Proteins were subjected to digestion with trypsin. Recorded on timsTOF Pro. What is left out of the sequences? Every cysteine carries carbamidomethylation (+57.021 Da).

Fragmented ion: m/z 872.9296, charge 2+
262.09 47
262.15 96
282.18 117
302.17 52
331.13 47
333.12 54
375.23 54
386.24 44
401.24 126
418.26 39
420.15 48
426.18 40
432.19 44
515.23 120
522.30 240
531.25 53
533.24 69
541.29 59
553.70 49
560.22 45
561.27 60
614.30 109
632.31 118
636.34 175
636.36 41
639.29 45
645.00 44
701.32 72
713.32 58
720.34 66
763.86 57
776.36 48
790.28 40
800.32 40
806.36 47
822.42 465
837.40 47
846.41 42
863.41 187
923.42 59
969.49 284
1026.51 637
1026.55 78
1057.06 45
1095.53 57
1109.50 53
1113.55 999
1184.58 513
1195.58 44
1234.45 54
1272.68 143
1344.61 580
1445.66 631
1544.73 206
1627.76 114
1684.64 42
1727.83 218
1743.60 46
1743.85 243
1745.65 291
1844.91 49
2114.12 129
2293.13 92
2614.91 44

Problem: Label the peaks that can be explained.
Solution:
262.15 y2 +SR
375.23 y3 +I
522.30 y4 +F
636.34 y5 +N
822.42 y6 +W
969.49 y7 +F
1026.51 y8 +G
1113.55 y9 +S
1184.58 y10 +A
1344.61 y11 +C
1445.66 y12 +T
1544.73 y13 +V
401.24 b4
561.27 b5 +C
632.31 b6 +A
776.36 b8 +SG
923.42 b9 +F
1109.50 b10 +W
1095.53 y9-H2O
763.86 y13-H2O^2
1627.76 y14-H2O
282.18 b3-H2O
614.30 b6-H2O
701.32 b7-H2O
262.09 internal TC
302.17 internal TVT
333.12 internal TCA
420.15 internal TCAS
432.19 internal VTCA

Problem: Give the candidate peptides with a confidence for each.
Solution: VTVTCASGFWNFISR (99%)

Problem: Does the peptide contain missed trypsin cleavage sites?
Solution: None were missed.

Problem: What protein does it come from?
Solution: Sushi domain-containing protein (A0A8C7VF46, Oncorhynchus mykiss), residues 253 to 267; number of other genes with the same peptide: 3.

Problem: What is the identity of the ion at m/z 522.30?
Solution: The ion y4 gives the peak at m/z 522.30; it corresponds to the last 4 residues (FISR), charge 1+.